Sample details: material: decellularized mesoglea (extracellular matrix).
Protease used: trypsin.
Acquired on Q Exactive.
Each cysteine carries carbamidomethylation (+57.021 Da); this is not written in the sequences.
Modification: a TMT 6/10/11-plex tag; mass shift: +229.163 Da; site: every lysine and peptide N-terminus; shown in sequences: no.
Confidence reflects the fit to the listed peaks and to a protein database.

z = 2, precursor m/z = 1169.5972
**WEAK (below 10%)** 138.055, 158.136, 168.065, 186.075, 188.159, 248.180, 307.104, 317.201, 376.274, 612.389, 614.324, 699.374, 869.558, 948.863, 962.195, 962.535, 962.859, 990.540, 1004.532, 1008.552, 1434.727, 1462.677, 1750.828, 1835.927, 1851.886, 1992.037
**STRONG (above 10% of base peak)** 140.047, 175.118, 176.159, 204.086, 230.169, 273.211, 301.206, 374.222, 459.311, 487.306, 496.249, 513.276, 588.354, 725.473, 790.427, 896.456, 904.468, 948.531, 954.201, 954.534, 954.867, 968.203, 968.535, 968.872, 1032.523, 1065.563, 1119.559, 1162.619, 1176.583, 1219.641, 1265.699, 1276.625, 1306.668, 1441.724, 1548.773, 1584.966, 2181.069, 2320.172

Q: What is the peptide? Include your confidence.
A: SGLTW[+15.9949]NQSGPPAPTSVPSGPR
Assignment confidence: probable
Other contenders: none close

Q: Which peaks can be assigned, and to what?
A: 175.118 = y1, 230.169 = whole tag, 317.201 = b1, 374.222 = b2, 459.311 = a3, 487.306 = b3, 496.249 = y5-NH3, 513.276 = y5, 588.354 = b4, 699.374 = y7, 790.427 = b5, 904.468 = b6, 1004.532 = a7, 1032.523 = b7, 1065.563 = y11, 1119.559 = b8, 1162.619 = y12, 1176.583 = b9, 1219.641 = y13, 1306.668 = y14, 1434.727 = y15, 1441.724 = b12, 1548.773 = y16, 1851.886 = y18

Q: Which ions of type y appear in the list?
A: y1, y5, y7, y11, y12, y13, y14, y15, y16 and y18.

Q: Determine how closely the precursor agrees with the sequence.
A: By calculation the m/z is 1169.6031, which means an error of -5.0 ppm.

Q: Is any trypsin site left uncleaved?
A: There are none.

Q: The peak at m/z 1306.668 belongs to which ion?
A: m/z 1306.668 is y14: the last 14 residues (SGPPAPTSVPSGPR), charge 1+.